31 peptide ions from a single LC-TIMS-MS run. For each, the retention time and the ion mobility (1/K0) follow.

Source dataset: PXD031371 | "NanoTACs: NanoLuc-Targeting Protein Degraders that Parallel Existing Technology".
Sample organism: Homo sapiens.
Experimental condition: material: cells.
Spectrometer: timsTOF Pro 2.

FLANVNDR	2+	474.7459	44.2	0.805
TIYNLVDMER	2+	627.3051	79.1	0.915
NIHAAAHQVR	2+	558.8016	11.2	0.879
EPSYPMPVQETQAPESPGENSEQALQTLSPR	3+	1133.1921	91.0	1.123
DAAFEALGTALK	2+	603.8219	86.2	0.891
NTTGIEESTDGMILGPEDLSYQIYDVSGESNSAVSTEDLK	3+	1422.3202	107.9	1.231
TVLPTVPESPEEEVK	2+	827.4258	74.7	1.038
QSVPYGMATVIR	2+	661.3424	72.8	0.941
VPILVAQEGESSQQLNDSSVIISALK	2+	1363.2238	101.8	1.401
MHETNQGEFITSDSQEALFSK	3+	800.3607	74.7	0.930
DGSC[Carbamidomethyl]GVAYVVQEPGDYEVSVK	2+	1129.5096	86.6	1.214
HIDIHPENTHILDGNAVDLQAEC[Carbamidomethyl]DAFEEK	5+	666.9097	87.5	0.946
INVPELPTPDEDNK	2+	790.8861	77.0	0.996
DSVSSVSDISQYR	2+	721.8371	64.5	0.978
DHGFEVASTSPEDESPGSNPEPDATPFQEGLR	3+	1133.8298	86.4	1.032
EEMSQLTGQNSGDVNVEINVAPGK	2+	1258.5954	82.5	1.277
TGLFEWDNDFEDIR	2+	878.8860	104.0	1.075
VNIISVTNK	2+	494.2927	52.0	0.816
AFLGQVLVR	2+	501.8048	77.4	0.845
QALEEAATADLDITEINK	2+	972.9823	89.6	1.128
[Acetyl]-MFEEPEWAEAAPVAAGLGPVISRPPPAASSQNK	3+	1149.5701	109.4	1.108
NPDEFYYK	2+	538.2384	51.0	0.867
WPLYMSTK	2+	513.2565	71.2	0.834
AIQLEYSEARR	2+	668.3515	45.8	0.963
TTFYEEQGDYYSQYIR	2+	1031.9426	88.1	1.135
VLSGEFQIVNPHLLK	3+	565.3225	88.0	0.858
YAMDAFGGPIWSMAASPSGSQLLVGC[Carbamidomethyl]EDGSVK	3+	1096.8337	109.7	1.084
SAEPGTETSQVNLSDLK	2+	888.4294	66.5	1.080
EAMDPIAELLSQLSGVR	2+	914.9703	118.5	1.114
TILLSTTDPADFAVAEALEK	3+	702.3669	105.6	0.964
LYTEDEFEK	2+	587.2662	53.6	0.884